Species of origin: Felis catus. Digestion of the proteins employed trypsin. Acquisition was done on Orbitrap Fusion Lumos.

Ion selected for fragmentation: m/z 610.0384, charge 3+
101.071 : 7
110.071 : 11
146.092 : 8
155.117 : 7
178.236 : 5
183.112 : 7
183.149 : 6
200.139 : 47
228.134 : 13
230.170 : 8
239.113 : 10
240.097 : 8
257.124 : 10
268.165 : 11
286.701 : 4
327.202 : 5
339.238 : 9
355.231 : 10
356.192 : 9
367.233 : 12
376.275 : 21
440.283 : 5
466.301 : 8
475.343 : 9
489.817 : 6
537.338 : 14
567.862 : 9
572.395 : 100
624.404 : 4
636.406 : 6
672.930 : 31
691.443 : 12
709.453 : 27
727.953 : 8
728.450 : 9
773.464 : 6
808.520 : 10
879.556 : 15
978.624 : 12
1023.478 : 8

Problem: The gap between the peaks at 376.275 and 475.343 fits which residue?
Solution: The match is valine (V): gap 99.068, residue mass 99.068.

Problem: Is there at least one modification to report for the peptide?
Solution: Yes; a TMT 6/10/11-plex tag on K15.

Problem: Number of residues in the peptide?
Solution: The peptide has 15 residues.

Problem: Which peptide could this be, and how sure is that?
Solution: NIQQPLGVVAVHPVK(+229.16)
ID confidence: near certain, 99%

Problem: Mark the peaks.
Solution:
| m/z | ion |
|---|---|
| 101.071 | immonium Q |
| 110.071 | immonium H |
| 200.139 | a2 |
| 228.134 | b2 |
| 230.170 | whole tag |
| 257.124 | int. QQ |
| 268.165 | int. PLG |
| 286.701 | y3++ |
| 327.202 | int. GVVA |
| 355.231 | y4++ |
| 356.192 | b3 |
| 367.233 | int. PLGV |
| 376.275 | y1 |
| 440.283 | y6++ |
| 466.301 | int. PLGVV |
| 475.343 | y2 |
| 489.817 | y7++ |
| 537.338 | int. PLGVVA |
| 567.862 | y9++ |
| 572.395 | y3 |
| 624.404 | y10++ |
| 672.930 | y11++ |
| 691.443 | y4-H2O |
| 709.453 | y4 |
| 728.450 | y12-NH3++ |
| 808.520 | y5 |
| 879.556 | y6 |
| 978.624 | y7 |

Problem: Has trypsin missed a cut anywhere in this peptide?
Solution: No, none.